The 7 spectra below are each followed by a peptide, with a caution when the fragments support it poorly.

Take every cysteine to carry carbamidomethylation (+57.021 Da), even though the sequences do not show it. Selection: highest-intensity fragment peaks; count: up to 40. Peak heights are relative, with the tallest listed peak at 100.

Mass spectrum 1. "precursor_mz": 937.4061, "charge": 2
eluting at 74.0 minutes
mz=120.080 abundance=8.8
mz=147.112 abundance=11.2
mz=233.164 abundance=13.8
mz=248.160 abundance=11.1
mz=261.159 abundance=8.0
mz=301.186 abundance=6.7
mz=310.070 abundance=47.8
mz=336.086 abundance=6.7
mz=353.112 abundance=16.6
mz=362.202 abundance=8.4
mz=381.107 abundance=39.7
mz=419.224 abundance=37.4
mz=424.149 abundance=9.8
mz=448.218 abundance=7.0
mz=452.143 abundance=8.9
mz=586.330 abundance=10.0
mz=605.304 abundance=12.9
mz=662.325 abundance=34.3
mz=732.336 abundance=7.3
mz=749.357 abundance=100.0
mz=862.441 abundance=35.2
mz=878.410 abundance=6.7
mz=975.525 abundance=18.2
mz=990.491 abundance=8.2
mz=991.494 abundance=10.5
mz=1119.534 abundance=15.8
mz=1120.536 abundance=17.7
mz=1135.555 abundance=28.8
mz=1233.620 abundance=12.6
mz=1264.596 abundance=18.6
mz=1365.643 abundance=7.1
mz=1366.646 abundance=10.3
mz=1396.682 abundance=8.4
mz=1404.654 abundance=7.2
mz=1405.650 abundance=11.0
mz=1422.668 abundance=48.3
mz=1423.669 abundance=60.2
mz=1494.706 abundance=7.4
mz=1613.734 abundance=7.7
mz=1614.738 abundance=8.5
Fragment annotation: -
Sequence: no reliable match

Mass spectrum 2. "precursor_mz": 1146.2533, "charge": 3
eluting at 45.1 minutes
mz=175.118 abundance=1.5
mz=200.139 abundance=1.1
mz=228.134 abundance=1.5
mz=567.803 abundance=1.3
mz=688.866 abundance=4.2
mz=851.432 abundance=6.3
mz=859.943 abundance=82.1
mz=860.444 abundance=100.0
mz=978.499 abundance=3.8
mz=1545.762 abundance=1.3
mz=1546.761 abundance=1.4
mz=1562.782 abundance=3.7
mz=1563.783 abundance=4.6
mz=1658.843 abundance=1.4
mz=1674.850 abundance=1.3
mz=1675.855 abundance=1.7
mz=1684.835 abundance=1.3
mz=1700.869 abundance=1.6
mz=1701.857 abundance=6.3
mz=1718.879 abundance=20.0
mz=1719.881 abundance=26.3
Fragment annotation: -
Sequence: none found

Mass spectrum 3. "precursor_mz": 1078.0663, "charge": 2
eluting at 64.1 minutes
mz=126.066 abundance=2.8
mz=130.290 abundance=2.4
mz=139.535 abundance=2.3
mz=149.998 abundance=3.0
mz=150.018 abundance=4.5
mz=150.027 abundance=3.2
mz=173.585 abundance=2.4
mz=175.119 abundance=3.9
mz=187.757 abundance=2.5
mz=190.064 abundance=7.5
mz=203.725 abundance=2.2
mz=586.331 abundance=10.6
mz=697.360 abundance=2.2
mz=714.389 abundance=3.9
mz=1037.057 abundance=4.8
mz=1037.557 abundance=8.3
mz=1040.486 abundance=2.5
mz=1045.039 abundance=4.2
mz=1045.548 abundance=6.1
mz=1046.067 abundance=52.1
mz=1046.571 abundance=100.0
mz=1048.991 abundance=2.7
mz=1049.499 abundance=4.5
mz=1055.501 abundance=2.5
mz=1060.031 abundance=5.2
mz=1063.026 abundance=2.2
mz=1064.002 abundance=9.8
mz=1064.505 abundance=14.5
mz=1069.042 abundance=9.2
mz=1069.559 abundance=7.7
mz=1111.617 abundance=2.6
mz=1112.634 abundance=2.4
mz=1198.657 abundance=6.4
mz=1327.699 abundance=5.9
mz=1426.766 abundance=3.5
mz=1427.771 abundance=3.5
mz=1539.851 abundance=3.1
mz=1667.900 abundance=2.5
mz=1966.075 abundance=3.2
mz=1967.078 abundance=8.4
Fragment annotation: -
Sequence: not identified

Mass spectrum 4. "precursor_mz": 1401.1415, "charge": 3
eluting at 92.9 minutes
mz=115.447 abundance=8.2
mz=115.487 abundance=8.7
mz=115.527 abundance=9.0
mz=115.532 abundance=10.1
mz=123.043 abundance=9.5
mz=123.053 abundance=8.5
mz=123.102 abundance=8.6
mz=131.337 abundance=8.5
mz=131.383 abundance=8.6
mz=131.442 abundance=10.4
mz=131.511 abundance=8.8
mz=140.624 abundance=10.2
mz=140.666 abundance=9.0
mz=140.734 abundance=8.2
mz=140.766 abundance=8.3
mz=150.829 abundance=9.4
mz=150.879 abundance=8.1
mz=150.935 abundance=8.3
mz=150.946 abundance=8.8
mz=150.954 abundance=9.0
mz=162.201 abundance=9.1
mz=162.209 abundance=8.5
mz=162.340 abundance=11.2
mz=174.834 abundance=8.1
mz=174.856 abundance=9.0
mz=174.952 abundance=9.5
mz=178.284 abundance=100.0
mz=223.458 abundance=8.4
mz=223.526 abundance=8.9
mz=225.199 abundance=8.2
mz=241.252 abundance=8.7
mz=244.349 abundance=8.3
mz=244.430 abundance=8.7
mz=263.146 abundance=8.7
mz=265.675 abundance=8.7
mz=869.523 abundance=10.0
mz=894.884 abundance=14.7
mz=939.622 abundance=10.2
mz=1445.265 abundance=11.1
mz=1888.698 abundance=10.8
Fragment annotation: -
Sequence: unknown

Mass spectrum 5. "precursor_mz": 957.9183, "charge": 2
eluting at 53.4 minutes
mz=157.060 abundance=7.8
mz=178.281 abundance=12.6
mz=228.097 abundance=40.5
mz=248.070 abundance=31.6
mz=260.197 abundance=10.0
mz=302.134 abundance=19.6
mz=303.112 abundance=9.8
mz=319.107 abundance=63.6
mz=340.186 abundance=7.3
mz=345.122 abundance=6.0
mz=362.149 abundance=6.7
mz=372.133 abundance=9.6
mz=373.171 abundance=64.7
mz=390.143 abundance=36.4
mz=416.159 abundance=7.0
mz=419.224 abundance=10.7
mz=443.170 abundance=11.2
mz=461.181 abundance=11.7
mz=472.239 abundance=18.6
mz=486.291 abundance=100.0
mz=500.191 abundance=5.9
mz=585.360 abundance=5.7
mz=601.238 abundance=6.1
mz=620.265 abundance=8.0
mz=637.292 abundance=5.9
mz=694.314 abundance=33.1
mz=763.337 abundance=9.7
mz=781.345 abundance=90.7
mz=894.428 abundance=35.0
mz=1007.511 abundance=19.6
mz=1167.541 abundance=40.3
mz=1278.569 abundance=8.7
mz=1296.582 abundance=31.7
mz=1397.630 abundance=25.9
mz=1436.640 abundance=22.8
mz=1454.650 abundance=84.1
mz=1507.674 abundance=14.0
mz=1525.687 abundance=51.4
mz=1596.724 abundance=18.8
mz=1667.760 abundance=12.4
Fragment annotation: -
Sequence: none found

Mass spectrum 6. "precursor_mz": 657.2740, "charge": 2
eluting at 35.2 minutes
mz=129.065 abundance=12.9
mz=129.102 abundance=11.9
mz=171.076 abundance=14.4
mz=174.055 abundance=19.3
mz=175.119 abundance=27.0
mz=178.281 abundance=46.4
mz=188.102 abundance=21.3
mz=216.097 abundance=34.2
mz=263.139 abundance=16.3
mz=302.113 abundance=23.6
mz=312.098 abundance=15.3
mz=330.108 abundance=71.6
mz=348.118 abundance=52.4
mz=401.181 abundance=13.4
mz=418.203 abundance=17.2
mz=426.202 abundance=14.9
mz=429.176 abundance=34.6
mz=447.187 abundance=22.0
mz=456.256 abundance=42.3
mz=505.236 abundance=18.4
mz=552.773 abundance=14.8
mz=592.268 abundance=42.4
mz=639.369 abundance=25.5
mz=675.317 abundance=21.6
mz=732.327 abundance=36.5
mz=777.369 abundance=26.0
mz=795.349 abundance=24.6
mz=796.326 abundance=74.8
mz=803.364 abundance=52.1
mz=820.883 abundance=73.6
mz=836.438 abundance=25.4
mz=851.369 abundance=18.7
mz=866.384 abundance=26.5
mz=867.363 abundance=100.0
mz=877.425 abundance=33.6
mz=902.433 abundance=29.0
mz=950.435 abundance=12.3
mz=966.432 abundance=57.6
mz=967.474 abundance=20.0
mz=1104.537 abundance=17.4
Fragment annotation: -
Sequence: none found

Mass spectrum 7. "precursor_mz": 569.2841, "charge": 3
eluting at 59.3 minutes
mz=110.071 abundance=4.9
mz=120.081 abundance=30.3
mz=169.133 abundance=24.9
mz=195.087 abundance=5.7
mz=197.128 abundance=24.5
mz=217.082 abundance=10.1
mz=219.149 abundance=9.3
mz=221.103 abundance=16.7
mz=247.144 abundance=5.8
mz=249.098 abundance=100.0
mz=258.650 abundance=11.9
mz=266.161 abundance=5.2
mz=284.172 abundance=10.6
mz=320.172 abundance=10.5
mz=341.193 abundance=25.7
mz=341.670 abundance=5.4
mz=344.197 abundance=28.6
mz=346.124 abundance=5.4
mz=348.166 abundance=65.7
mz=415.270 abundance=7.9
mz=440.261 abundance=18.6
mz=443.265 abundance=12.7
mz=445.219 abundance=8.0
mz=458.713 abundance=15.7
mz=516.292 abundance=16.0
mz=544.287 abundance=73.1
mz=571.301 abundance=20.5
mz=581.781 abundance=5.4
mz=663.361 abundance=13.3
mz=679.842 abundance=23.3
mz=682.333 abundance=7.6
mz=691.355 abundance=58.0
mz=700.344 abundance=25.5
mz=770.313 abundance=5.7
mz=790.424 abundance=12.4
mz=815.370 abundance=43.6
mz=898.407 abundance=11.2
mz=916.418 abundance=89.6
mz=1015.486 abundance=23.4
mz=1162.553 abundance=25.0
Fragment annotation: -
Sequence: no confident match

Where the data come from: The sample analysed here came from Homo sapiens. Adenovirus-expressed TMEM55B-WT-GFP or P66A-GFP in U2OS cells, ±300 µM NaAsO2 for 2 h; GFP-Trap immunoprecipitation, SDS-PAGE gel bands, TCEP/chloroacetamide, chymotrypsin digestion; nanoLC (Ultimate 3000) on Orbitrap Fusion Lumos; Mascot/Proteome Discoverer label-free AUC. Recorded for this sample: strain: U2OS; material: cells; genotype: overexpression of TMEM55B-GFP; extract: GFP immunoprecipitation, gel bands. Spectra from Orbitrap Fusion Lumos, fragmentation method HCD.